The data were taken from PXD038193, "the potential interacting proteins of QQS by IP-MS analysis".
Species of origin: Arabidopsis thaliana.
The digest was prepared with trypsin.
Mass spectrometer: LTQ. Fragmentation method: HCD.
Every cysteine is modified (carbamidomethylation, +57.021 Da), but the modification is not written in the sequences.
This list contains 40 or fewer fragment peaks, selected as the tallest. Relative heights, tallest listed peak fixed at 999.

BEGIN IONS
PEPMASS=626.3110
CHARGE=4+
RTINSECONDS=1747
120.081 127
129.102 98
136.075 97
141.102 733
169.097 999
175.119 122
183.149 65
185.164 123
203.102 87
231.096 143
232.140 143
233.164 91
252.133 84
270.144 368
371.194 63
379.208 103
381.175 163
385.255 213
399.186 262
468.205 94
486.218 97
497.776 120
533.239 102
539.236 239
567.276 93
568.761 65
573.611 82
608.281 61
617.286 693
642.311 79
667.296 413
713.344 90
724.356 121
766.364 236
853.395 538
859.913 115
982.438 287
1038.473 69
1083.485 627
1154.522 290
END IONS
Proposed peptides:
1) PLTDASGAAPSSPYDHGAGHIDPLR (80%)
Neutral mass: 2501.215 Da
Annotation: [(766.364, "b9-H2O"), (385.255, "y3"), (175.119, "y1"), (724.356, "y13 2+"), (859.913, "y16 2+"), (136.075, "immonium Y"), (567.276, "b6-H2O"), (713.344, "b8"), (573.611, "y16 3+"), (642.311, "b7"), (183.149, "a2")]